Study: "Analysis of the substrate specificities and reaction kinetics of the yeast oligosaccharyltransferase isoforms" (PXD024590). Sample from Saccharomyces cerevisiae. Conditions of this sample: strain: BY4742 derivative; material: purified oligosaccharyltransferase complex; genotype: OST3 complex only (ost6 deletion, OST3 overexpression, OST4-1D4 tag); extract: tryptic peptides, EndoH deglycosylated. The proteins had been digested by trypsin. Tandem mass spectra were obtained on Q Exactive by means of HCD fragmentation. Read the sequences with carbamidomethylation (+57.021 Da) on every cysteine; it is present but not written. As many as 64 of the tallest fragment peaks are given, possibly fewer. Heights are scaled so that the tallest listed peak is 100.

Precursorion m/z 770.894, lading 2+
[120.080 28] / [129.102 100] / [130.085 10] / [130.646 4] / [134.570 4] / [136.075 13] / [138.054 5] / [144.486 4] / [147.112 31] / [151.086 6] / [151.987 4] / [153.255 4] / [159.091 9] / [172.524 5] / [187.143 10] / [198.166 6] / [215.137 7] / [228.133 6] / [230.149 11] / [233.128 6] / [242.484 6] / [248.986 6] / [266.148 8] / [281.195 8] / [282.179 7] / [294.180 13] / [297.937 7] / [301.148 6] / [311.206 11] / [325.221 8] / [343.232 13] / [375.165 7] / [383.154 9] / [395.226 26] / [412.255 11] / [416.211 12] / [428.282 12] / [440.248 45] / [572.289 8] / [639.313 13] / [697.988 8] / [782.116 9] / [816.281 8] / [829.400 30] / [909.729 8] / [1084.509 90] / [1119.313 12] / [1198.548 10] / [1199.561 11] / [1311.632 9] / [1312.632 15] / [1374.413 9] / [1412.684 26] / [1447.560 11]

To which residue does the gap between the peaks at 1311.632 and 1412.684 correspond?
Observed difference: 101.052. Matching residue: threonine (T). Residue mass: 101.048.

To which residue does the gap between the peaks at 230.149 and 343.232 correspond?
The separation is 113.083, consistent with leucine or isoleucine (L/I) at residue mass 113.084.

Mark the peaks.
147.112 (y1 +K) | 294.180 (y2 +F) | 395.226 (y3 +T) | 1084.509 (y8) | 1198.548 (y9 +N) | 1311.632 (y10 +L) | 1412.684 (y11 +T) | 230.149 (b2 +KT) | 343.232 (b3 +L) | 129.102 (y1-H2O) | 130.085 (y1-NH3) | 325.221 (b3-H2O) | 440.248 (b4-NH3) | 187.143 (TL-CO internal) | 215.137 (TL internal) | 228.133 (LN internal) | 375.165 (NPY internal) | 120.080 (imm(F)) | 136.075 (imm(Y)) | 159.091 (imm(W)) | 1199.561 (y9 isotope) | 1312.632 (y10 isotope)

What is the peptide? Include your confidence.
KTLNPYWNETFK
P(correct): 99%

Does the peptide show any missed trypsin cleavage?
Missed cleavages: 1; C-terminal to K1.

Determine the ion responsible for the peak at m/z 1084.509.
At m/z 1084.509: y8, corresponding to the last 8 residues (PYWNETFK), charge 1+.

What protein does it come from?
E3 ubiquitin-protein ligase RSP5 (RSP5, P39940), residues 45 to 56.